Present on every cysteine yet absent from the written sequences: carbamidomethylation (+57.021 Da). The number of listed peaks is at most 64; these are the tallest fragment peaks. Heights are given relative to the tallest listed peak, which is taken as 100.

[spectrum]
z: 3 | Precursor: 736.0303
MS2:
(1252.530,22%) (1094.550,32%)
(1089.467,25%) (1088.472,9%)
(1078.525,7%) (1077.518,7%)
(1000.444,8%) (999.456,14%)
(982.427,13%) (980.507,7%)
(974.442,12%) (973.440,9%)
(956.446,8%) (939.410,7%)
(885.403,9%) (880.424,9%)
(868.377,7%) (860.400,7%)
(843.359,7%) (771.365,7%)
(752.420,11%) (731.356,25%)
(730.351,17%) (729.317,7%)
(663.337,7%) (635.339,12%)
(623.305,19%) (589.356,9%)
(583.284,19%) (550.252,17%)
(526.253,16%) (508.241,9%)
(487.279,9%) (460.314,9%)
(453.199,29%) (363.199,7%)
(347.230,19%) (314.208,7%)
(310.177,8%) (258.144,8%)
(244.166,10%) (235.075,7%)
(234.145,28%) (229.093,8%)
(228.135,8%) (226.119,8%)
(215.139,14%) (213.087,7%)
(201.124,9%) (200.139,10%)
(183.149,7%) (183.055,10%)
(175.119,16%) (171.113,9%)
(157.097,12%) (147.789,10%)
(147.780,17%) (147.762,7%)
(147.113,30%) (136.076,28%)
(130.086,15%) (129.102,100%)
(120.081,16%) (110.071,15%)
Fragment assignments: 129.102 = y1-H2O+; 130.086 = y1-NH3+; 136.076 = immonium Y; 147.113 = y1+; 234.145 = y2+; 314.208 = int(IIS); 347.230 = y3+; 460.314 = y4+; 589.356 = y5+; 730.351 = p-NH3+++; 752.420 = y6+; 868.377 = b7-NH3+; 885.403 = b7+; 980.507 = y8+; 1077.518 = y9-NH3+; 1078.525 = y9-NH3+ isotope; 1094.550 = y9+
Best hit: [Acetyl]-LN[Deamidated]KENENNINNNYEIISK 45%; else [Acetyl]-LNKEN[Deamidated]ENNINNNYEIISK 40%; else [Acetyl]-LNKENEN[Deamidated]NINNNYEIISK 5%
Localization is not certain.
Precursor neutral mass: 2205.069 Da

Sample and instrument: The sample derives from Borreliella burgdorferi. Experimental condition: run type: fraction series; strain: B31-5A4; extract: total proteome, high pH reversed-phase fractionation; fraction: fraction 10.